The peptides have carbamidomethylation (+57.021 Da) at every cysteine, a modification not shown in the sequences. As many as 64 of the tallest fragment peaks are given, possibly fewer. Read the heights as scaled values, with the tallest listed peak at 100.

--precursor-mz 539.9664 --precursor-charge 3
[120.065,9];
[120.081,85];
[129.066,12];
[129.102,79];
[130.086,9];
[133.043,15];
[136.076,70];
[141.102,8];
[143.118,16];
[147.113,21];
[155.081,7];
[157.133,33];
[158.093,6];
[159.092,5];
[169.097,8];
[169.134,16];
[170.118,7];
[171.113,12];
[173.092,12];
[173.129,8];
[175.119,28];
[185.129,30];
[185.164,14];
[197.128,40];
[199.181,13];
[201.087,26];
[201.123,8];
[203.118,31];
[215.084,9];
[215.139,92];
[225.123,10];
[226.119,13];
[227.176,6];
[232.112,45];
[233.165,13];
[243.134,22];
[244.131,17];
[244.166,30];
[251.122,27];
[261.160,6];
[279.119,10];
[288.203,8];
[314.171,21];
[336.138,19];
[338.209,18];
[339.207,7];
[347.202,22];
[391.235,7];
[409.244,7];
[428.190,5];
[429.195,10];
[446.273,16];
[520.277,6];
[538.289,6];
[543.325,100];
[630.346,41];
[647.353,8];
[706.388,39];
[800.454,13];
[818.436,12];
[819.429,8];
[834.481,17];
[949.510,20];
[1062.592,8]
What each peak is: 175.119 [y1 +R], 347.202 [y3 +AT], 446.273 [y4 +V], 543.325 [y5 +P], 706.388 [y6 +Y], 834.481 [y7 +K], 949.510 [y8 +D], 1062.592 [y9 +L], 243.134 [b2 +EI], 538.289 [b9++], 158.093 [y1-NH3], 225.123 [b2-H2O], 338.209 [b3-H2O], 409.244 [b4-H2O], 215.139 [a2], 314.171 [internal LAE], 429.195 [internal AELD], 520.277 [internal LDKY], 136.076 [imm Y]
Peptide candidates:
1. EILAELDKYPVATR: 99%
PTMs: none
Elemental formula: C73H120N18O23
Calculated mass: 1616.8774 Da
Intensity explained: 38%
Bonds covered: 9 of 13
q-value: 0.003
Precursor neutral mass: 1616.877 Da
Cleavage: one end was not made by the enzyme

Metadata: The digestion used trypsin. For these measurements the instrument was Q Exactive HF and fragmentation was done by HCD.